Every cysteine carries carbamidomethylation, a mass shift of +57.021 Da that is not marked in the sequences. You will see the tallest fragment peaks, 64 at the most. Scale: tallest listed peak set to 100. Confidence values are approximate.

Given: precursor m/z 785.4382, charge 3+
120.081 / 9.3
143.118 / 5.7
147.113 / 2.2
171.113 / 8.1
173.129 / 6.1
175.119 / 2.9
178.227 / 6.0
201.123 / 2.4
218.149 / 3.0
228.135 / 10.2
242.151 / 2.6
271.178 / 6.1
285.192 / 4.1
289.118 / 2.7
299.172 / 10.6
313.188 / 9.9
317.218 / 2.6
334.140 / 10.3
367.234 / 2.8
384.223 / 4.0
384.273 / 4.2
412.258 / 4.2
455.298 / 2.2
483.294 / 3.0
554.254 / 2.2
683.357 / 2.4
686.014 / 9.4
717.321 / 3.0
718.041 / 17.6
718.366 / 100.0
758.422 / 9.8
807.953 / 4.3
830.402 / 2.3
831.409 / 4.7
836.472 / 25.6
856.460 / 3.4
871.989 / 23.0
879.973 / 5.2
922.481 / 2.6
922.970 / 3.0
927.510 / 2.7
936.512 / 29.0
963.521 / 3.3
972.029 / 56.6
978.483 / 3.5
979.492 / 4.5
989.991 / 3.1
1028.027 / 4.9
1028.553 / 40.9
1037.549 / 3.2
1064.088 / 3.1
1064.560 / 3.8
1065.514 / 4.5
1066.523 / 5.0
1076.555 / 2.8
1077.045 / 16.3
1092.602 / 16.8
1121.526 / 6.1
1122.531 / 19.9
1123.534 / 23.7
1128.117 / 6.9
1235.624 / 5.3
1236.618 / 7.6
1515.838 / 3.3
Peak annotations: 147.113 -> y1+ +K; 218.149 -> y2+ +A; 317.218 -> y3+ +V; 1515.838 -> y14+; 758.422 -> y14++; 807.953 -> y15++ +V; 836.472 -> y16++ +G; 871.989 -> y17++ +A; 936.512 -> y18++ +E; 972.029 -> y19++ +A; 1064.088 -> y21++ +AL; 1092.602 -> y22++ +G; 1128.117 -> y23++ +A; 171.113 -> b2+ +VA; 228.135 -> b3+ +G; 299.172 -> b4+ +A; 412.258 -> b5+ +L; 483.294 -> b6+ +A; 201.123 -> y2-NH3+; 927.510 -> y18-H2O++; 963.521 -> y19-NH3++; 143.118 -> a2+; 271.178 -> a4+; 455.298 -> a6+; 242.151 -> GAL internal; 313.188 -> AGAL internal
Possible identities:
1. VAGALAEAGVGLEEITDRVSVVAK (prob. 0.99)
PTMs: none; Calculated mass: 2353.2853 Da; Precursor error: +3.2 ppm; Intensity explained: 41%; Bond coverage: 13 of 23; Measured neutral mass: 2353.293 Da; Residues whose order the peaks leave open: G11-V21
Looks chimeric with: DAFLGSFLYEYSR, 2+, precursor 784.38. Ions: 175.119 -> y1+; 334.140 -> b3+; 554.254 -> y4+; 717.321 -> y5+; 830.402 -> y6+; 1121.526 -> y9+

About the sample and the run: Protease: trypsin. Measured on Orbitrap Fusion Lumos (HCD).